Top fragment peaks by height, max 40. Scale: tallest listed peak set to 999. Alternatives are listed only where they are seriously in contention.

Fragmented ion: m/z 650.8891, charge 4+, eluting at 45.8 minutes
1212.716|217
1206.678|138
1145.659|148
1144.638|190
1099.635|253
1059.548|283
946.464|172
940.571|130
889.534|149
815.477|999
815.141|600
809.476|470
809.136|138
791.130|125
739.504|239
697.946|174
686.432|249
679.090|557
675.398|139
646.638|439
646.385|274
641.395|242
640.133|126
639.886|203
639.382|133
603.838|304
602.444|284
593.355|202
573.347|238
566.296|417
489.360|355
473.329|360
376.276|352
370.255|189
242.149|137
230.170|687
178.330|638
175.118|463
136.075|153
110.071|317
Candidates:
* [+229.1629]-EITIHTK[+229.1629]LPAK[+229.1629]DVYER (confidence 90%)
Explained intensity: 46%; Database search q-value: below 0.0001; Source protein: Podocalyxin (PODXL, O00592); Organism: Homo sapiens; Residues the ladder does not order: E1-T3, T6-K7, P9-D12, V13-E15
Peak identities: 110.071: H immonium, 136.075: Y immonium, 175.118: y1+, 230.170: tag ion, 566.296: y4+, 573.347: b3+, 593.355: y11+++, 603.838: y8++, 641.395: b7++, 646.385: precursor-H2O++++, 646.638: precursor-NH3++++, 679.090: b12+++, 686.432: b4+, 697.946: b8++, 809.476: b15+++, 889.534: y11++, 1206.678: y8+

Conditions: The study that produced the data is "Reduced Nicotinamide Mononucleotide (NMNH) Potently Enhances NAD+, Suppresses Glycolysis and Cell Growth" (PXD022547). The sample was prepared from Homo sapiens. The sample: material: cultured cells. The protein sample was treated with trypsin for digestion. Tandem mass spectra were obtained on Orbitrap Fusion Lumos by means of HCD fragmentation.